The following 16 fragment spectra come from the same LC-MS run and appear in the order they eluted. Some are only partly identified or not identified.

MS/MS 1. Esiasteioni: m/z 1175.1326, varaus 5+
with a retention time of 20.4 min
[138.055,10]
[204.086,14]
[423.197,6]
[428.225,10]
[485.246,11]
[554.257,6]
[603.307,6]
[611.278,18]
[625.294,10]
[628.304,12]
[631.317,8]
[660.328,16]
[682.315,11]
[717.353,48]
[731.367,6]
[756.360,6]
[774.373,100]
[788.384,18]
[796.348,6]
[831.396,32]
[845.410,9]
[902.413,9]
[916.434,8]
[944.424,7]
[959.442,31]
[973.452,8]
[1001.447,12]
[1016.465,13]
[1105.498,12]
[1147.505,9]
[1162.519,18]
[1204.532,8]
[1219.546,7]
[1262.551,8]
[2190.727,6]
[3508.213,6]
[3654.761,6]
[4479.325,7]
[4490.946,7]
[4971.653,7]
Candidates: no confident match

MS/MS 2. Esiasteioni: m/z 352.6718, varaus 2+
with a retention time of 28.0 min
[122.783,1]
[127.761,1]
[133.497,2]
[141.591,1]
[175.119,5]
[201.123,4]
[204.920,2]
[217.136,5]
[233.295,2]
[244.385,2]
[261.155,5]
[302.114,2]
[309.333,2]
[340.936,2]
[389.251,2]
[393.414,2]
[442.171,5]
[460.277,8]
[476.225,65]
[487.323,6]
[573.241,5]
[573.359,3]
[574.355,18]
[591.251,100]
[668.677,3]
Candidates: unassigned

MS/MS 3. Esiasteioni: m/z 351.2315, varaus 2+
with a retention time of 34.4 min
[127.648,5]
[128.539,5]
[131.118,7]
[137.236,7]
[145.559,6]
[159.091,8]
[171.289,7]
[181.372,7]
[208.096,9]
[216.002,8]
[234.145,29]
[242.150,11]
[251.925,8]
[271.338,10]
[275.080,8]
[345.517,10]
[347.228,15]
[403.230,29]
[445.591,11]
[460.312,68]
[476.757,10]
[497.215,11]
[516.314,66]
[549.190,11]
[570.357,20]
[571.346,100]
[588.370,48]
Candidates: none found

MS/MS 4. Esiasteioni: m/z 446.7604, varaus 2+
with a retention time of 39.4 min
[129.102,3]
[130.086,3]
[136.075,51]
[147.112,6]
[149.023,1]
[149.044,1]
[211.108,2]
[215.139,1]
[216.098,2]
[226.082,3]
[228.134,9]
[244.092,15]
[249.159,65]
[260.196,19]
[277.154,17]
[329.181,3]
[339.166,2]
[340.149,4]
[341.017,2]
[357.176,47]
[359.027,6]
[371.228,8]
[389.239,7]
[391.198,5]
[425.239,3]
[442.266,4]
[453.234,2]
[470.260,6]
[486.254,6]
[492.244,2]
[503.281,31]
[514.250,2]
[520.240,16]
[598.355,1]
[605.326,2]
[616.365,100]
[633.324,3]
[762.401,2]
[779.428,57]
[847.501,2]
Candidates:
- LYINEIK | near certain
PTMs: none | Calculated monoisotopic mass: 891.5066 Da | Intensity explained: 93%
What each peak is:
[129.102,3] = y1-H2O
[130.086,3] = y1-NH3
[136.075,51] = imm. Y
[147.112,6] = y1
[149.023,1] = unknown
[149.044,1] = unknown
[211.108,2] = unknown
[215.139,1] = unknown
[216.098,2] = int. NE-CO
[226.082,3] = int. NE-H2O
[228.134,9] = int. IN
[244.092,15] = int. NE
[249.159,65] = a2
[260.196,19] = y2
[277.154,17] = b2
[329.181,3] = unknown
[339.166,2] = int. INE-H2O
[340.149,4] = unknown
[341.017,2] = unknown
[357.176,47] = int. INE
[359.027,6] = unknown
[371.228,8] = y3-H2O
[389.239,7] = y3
[391.198,5] = int. YIN
[425.239,3] = unknown
[442.266,4] = unknown
[453.234,2] = unknown
[470.260,6] = int. INEI
[486.254,6] = y4-NH3
[492.244,2] = unknown
[503.281,31] = y4
[514.250,2] = unknown
[520.240,16] = int. YINE
[598.355,1] = y5-H2O
[605.326,2] = a5
[616.365,100] = y5
[633.324,3] = b5
[762.401,2] = y6-NH3
[779.428,57] = y6
[847.501,2] = unknown

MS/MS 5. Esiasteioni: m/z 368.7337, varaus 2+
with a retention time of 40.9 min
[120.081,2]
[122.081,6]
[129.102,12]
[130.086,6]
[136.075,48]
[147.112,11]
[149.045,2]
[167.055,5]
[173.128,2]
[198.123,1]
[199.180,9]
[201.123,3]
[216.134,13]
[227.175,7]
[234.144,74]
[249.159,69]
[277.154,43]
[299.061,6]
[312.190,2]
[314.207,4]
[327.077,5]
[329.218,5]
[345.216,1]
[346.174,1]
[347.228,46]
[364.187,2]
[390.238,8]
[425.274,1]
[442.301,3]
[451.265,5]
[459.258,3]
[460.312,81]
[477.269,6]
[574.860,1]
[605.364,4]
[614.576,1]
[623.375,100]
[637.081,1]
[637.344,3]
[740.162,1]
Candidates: no reliable match

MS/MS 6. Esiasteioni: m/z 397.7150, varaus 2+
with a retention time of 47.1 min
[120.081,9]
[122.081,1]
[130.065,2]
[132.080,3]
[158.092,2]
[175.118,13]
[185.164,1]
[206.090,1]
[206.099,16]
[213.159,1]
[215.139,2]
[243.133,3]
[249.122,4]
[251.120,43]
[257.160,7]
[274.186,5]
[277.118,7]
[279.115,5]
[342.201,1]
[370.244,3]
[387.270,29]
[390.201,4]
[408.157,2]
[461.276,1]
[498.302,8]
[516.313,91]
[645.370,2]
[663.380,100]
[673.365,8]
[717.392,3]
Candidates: unassigned

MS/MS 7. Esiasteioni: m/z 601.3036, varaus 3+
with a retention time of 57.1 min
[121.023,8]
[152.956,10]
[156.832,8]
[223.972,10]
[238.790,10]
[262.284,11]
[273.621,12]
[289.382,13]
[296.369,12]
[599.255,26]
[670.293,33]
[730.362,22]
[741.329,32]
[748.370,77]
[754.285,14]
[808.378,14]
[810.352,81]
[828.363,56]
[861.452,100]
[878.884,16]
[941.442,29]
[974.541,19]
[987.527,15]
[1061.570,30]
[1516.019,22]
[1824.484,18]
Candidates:
- HQFGEAASLLETEIEK | very likely
PTMs: none | Calculated monoisotopic mass: 1800.8894 Da | Intensity explained: 72%
What each peak is:
[121.023,8] = unknown
[152.956,10] = unknown
[156.832,8] = unknown
[223.972,10] = unknown
[238.790,10] = unknown
[262.284,11] = unknown
[273.621,12] = unknown
[289.382,13] = unknown
[296.369,12] = unknown
[599.255,26] = b5
[670.293,33] = b6
[730.362,22] = y6-H2O
[741.329,32] = b7
[748.370,77] = y6
[754.285,14] = unknown
[808.378,14] = unknown
[810.352,81] = b8-H2O
[828.363,56] = b8
[861.452,100] = y7
[878.884,16] = unknown
[941.442,29] = b9
[974.541,19] = y8
[987.527,15] = unknown
[1061.570,30] = y9
[1516.019,22] = unknown
[1824.484,18] = unknown

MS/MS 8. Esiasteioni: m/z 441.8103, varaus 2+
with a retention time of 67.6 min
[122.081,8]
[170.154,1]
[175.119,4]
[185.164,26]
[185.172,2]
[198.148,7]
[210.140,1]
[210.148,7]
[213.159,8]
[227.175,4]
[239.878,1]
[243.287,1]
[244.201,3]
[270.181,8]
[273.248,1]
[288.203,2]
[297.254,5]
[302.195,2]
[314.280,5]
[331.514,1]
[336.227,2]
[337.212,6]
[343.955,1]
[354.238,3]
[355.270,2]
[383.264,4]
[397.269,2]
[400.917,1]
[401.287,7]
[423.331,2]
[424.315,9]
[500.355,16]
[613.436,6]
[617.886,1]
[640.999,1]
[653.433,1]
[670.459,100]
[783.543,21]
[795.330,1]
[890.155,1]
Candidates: no reliable match

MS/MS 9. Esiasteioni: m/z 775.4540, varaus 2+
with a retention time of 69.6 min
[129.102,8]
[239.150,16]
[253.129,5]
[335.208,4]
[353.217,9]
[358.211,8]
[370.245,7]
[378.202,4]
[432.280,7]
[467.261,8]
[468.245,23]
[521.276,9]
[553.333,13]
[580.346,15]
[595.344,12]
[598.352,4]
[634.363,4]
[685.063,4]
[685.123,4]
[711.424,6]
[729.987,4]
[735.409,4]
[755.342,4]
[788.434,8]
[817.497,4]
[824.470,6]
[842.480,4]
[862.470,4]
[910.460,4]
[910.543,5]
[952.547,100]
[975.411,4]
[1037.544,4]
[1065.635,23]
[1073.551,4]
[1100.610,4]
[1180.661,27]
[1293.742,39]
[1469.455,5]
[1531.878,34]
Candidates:
- QKLDIPFIYLTAK | near certain
PTMs: none | Calculated monoisotopic mass: 1548.8916 Da | Intensity explained: 75%
What each peak is:
[129.102,8] = y1-H2O
[239.150,16] = b2-H2O
[253.129,5] = unknown
[335.208,4] = unknown
[353.217,9] = b3-NH3
[358.211,8] = int. IPF
[370.245,7] = b3
[378.202,4] = int. YLT
[432.280,7] = y4
[467.261,8] = b4-H2O
[468.245,23] = b4-NH3
[521.276,9] = int. PFIY
[553.333,13] = unknown
[580.346,15] = b5-H2O
[595.344,12] = y5
[598.352,4] = b5
[634.363,4] = int. PFIYL
[685.063,4] = unknown
[685.123,4] = unknown
[711.424,6] = y12²⁺
[729.987,4] = unknown
[735.409,4] = int. PFIYLT
[755.342,4] = unknown
[788.434,8] = unknown
[817.497,4] = unknown
[824.470,6] = b7-H2O
[842.480,4] = b7
[862.470,4] = unknown
[910.460,4] = unknown
[910.543,5] = unknown
[952.547,100] = y8
[975.411,4] = unknown
[1037.544,4] = unknown
[1065.635,23] = y9
[1073.551,4] = unknown
[1100.610,4] = b9-H2O
[1180.661,27] = y10
[1293.742,39] = y11
[1469.455,5] = unknown
[1531.878,34] = unknown

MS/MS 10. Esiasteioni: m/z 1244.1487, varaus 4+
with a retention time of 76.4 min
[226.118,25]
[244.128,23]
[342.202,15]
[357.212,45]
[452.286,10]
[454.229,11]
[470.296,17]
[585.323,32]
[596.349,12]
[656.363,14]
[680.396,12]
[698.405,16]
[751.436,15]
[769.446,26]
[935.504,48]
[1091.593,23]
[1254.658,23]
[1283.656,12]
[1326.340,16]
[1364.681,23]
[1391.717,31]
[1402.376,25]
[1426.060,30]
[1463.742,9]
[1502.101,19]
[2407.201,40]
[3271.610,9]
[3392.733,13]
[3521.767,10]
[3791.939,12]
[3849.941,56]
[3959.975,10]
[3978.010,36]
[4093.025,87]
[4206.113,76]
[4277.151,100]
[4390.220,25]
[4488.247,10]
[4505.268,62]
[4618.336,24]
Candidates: not identified

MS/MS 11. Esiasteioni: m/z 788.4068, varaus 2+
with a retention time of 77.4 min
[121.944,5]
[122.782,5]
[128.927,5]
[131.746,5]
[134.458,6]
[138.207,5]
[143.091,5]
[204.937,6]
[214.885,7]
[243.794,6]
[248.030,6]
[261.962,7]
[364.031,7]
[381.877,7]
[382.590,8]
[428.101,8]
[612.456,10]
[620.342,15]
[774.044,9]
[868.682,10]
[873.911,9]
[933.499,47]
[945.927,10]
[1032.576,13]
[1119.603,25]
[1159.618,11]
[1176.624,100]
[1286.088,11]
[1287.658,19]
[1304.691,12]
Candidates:
- GDVQGSVEALAASLMK | very likely
PTMs: none | Calculated monoisotopic mass: 1574.7974 Da | Intensity explained: 58%
What each peak is:
[121.944,5] = unknown
[122.782,5] = unknown
[128.927,5] = unknown
[131.746,5] = unknown
[134.458,6] = unknown
[138.207,5] = unknown
[143.091,5] = unknown
[204.937,6] = unknown
[214.885,7] = unknown
[243.794,6] = unknown
[248.030,6] = unknown
[261.962,7] = unknown
[364.031,7] = unknown
[381.877,7] = unknown
[382.590,8] = unknown
[428.101,8] = unknown
[612.456,10] = unknown
[620.342,15] = y6
[774.044,9] = unknown
[868.682,10] = unknown
[873.911,9] = unknown
[933.499,47] = y9
[945.927,10] = unknown
[1032.576,13] = y10
[1119.603,25] = y11
[1159.618,11] = unknown
[1176.624,100] = y12
[1286.088,11] = unknown
[1287.658,19] = y13-NH3
[1304.691,12] = y13

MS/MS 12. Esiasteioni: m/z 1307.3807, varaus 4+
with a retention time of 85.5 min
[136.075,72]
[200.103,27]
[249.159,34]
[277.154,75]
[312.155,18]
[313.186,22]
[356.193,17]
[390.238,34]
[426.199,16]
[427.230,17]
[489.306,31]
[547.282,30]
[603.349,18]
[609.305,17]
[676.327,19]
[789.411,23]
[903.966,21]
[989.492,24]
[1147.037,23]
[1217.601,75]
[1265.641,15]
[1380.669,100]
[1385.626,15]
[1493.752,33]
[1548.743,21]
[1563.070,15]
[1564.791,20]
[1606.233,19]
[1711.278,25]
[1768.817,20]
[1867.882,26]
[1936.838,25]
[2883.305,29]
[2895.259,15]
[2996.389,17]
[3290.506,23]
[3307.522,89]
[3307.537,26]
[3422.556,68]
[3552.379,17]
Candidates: no peptide assigned

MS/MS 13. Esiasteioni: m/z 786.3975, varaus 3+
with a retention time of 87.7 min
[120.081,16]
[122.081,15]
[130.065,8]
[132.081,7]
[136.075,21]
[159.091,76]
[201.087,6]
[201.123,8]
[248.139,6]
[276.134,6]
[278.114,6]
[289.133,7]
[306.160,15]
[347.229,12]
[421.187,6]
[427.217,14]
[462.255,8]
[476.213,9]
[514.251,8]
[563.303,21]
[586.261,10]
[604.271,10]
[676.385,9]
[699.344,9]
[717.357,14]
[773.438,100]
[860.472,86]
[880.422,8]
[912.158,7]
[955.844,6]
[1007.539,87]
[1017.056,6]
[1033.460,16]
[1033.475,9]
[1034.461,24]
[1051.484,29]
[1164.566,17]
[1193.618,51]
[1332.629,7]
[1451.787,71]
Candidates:
- QFAEQLYNGLWFSPLTDSLK | near certain
PTMs: none | Calculated monoisotopic mass: 2356.1739 Da | Intensity explained: 82%
What each peak is:
[120.081,16] = imm. F
[122.081,15] = unknown
[130.065,8] = unknown
[132.081,7] = unknown
[136.075,21] = imm. Y
[159.091,76] = imm. W
[201.087,6] = int. AE
[201.123,8] = int. SL
[248.139,6] = a2
[276.134,6] = b2
[278.114,6] = int. YN
[289.133,7] = unknown
[306.160,15] = unknown
[347.229,12] = y3
[421.187,6] = int. WFS
[427.217,14] = int. PLTD
[462.255,8] = y4
[476.213,9] = b4
[514.251,8] = int. PLTDS
[563.303,21] = y5
[586.261,10] = b5-H2O
[604.271,10] = b5
[676.385,9] = y6
[699.344,9] = b6-H2O
[717.357,14] = b6
[773.438,100] = y7
[860.472,86] = y8
[880.422,8] = b7
[912.158,7] = unknown
[955.844,6] = unknown
[1007.539,87] = y9
[1017.056,6] = unknown
[1033.460,16] = unknown
[1033.475,9] = b9-H2O
[1034.461,24] = b9-NH3
[1051.484,29] = b9
[1164.566,17] = b10
[1193.618,51] = y10
[1332.629,7] = b11-H2O
[1451.787,71] = unknown

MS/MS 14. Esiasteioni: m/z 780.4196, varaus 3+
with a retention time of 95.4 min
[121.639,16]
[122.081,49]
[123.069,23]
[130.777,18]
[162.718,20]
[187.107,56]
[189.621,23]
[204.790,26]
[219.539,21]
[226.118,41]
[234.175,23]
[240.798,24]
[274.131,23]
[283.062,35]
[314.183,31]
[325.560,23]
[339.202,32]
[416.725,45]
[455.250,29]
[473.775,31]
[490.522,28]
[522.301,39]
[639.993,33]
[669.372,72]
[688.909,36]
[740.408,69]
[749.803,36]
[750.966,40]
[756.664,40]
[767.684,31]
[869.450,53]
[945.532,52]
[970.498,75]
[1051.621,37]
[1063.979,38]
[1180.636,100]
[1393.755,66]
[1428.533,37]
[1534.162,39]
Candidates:
- DVPQIIWHGLPLTEAFLFSR | very likely
PTMs: none | Calculated monoisotopic mass: 2338.2474 Da | Intensity explained: 33%
What each peak is:
[121.639,16] = unknown
[122.081,49] = unknown
[123.069,23] = unknown
[130.777,18] = unknown
[162.718,20] = unknown
[187.107,56] = a2
[189.621,23] = unknown
[204.790,26] = unknown
[219.539,21] = unknown
[226.118,41] = unknown
[234.175,23] = unknown
[240.798,24] = unknown
[274.131,23] = unknown
[283.062,35] = unknown
[314.183,31] = unknown
[325.560,23] = unknown
[339.202,32] = int. PQI
[416.725,45] = unknown
[455.250,29] = unknown
[473.775,31] = unknown
[490.522,28] = unknown
[522.301,39] = y4
[639.993,33] = unknown
[669.372,72] = y5
[688.909,36] = unknown
[740.408,69] = y6
[749.803,36] = unknown
[750.966,40] = unknown
[756.664,40] = unknown
[767.684,31] = unknown
[869.450,53] = y7
[945.532,52] = unknown
[970.498,75] = y8
[1051.621,37] = unknown
[1063.979,38] = unknown
[1180.636,100] = y10
[1393.755,66] = unknown
[1428.533,37] = unknown
[1534.162,39] = unknown

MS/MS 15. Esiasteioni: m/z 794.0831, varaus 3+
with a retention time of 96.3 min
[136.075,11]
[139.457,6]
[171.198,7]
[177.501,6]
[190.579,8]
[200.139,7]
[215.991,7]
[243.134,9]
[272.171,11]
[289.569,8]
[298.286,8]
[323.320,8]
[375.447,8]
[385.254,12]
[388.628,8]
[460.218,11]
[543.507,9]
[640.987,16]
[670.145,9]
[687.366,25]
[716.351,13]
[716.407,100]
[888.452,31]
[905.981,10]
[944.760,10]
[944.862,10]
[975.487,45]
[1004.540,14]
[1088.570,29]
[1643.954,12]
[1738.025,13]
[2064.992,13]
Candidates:
- GYNAVNQIVGYLLSGDPAYIPR | very likely
PTMs: none | Calculated monoisotopic mass: 2379.2223 Da | Intensity explained: 48%
What each peak is:
[136.075,11] = imm. Y
[139.457,6] = unknown
[171.198,7] = unknown
[177.501,6] = unknown
[190.579,8] = unknown
[200.139,7] = unknown
[215.991,7] = unknown
[243.134,9] = unknown
[272.171,11] = y2
[289.569,8] = unknown
[298.286,8] = unknown
[323.320,8] = unknown
[375.447,8] = unknown
[385.254,12] = y3
[388.628,8] = unknown
[460.218,11] = unknown
[543.507,9] = unknown
[640.987,16] = unknown
[670.145,9] = unknown
[687.366,25] = unknown
[716.351,13] = unknown
[716.407,100] = y6
[888.452,31] = y8
[905.981,10] = unknown
[944.760,10] = unknown
[944.862,10] = unknown
[975.487,45] = y9
[1004.540,14] = unknown
[1088.570,29] = y10
[1643.954,12] = unknown
[1738.025,13] = unknown
[2064.992,13] = unknown

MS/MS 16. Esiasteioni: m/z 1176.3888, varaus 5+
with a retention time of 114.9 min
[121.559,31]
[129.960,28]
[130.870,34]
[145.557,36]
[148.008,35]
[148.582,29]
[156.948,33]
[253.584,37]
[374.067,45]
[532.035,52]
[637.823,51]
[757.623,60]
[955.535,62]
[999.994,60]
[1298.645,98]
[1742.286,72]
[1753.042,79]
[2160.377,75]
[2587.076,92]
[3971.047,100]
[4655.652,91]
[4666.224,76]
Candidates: no confident match

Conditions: The biological source of the sample is Staphylococcus aureus. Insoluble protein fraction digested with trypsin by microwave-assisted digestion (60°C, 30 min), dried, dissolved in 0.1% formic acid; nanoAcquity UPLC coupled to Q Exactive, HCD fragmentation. Proteins were digested with trypsin. Spectra from Q Exactive.